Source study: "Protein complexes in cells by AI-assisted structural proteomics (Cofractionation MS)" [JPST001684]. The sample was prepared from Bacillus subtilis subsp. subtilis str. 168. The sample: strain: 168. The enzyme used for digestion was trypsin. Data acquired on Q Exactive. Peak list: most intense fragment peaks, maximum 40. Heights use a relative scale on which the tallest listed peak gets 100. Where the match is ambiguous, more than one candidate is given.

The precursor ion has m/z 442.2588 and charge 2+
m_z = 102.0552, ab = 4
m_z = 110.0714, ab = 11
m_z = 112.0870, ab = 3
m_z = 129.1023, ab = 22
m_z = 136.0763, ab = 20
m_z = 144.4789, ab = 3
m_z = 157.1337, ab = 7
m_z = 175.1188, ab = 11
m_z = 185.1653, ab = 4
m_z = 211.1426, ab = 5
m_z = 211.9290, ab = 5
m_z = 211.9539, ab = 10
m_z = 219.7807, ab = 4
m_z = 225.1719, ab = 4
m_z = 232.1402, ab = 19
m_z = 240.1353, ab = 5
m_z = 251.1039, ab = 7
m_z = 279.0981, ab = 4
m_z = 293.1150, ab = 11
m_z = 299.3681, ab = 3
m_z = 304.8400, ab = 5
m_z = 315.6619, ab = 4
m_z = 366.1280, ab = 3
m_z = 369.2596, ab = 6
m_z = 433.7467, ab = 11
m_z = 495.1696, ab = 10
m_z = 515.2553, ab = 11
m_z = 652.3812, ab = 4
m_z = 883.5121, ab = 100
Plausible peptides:
- RLVPGEGR (prob. 45%)
Precursor neutral mass: 882.503 Da
Fragment annotation: 883.5121 p; 232.1402 y2; 515.2553 y5; 175.1188 y1; 433.7467 p-NH3^2; 369.2596 b3; 652.3812 b6; 102.0552 E immonium; 112.0870 R-NH3 immonium